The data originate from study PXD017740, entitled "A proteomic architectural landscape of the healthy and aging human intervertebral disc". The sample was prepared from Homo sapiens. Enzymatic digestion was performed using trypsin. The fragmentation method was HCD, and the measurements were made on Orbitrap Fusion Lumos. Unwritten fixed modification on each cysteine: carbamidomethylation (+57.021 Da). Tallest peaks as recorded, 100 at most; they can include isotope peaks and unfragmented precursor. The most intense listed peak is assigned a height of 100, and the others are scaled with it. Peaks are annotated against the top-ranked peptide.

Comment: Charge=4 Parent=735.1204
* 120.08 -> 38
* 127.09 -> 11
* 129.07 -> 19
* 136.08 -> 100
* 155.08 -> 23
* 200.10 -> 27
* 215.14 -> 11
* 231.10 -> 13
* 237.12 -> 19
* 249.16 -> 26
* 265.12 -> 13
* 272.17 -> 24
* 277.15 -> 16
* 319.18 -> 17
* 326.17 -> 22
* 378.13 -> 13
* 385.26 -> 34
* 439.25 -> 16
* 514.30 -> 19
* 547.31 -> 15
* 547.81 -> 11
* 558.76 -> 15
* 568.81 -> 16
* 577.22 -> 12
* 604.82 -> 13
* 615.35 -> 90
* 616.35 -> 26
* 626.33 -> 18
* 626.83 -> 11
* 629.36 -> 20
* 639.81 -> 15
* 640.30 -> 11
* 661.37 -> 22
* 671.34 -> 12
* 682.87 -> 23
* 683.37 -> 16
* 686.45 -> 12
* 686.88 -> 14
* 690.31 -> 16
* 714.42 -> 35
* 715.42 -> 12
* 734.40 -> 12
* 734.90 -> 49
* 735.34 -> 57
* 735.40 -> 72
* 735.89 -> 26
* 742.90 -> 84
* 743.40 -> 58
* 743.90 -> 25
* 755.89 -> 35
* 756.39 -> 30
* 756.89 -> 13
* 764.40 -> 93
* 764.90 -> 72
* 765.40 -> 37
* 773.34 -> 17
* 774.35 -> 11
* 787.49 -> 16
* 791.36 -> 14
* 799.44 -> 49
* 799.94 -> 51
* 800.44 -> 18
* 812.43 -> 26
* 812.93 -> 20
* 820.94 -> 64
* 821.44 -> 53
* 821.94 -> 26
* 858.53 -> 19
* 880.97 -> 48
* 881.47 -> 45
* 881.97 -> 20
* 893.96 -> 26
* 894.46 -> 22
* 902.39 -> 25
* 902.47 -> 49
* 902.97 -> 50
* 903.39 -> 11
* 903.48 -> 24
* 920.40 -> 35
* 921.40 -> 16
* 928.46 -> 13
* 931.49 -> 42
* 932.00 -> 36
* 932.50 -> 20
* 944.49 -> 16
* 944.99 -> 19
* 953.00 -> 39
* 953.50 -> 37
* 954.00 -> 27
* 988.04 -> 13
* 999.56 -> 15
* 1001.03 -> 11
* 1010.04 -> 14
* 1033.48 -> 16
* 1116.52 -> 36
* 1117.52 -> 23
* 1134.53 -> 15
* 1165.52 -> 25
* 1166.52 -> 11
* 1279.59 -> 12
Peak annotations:
120.08	imm(F)
129.07	b2
136.08	imm(Y)
200.10	b3
215.14	int(LT)
231.10	int(TE)
237.12	int(TY-CO)
249.16	int(YL-CO)
265.12	int(TY)
272.17	y2
277.15	int(YL)
378.13	int(FDD)
385.26	y3
514.30	y4
568.81	y9^2+
577.22	b6
615.35	y5
616.35	y5 isotope
626.33	y10^2+
626.83	y10^2+ isotope
682.87	y11^2+
683.37	y11^2+ isotope
690.31	b7
714.42	y6
715.42	y6 isotope
755.89	y12-NH3^2+
756.39	y12-NH3^2+ isotope
756.89	y12-NH3^2+ 2nd isotope
764.40	y12^2+
764.90	y12^2+ isotope
765.40	y12^2+ 2nd isotope
773.34	b8-H2O
774.35	b8-H2O isotope
791.36	b8
812.43	y13-NH3^2+
812.93	y13-NH3^2+ isotope
820.94	y13^2+
821.44	y13^2+ isotope
821.94	y13^2+ 2nd isotope
893.96	y14-NH3^2+
894.46	y14-NH3^2+ isotope
902.39	b9-H2O
902.47	y14^2+
902.97	y14^2+ isotope
903.39	b9-H2O isotope
903.48	y14^2+ 2nd isotope
920.40	b9
921.40	b9 isotope
944.49	y15-NH3^2+
944.99	y15-NH3^2+ isotope
953.00	y15^2+
953.50	y15^2+ isotope
954.00	y15^2+ 2nd isotope
999.56	y8
1001.03	y16-NH3^2+
1033.48	b10
1116.52	b11-H2O
1117.52	b11-H2O isotope
1134.53	b11
1279.59	b12-H2O
Peptide: AGAFDDLTELTYLYLDHNK(carb)VTELPR
ID confidence: 90%
Other possibilities: nothing close
Modified residues: carbamylation on K19 | Mass error: -1.1 ppm | Share of listed intensity explained: 61% | Cleavages seen: 19 of 24 | Protein: Chondroadherin (CHAD, O15335)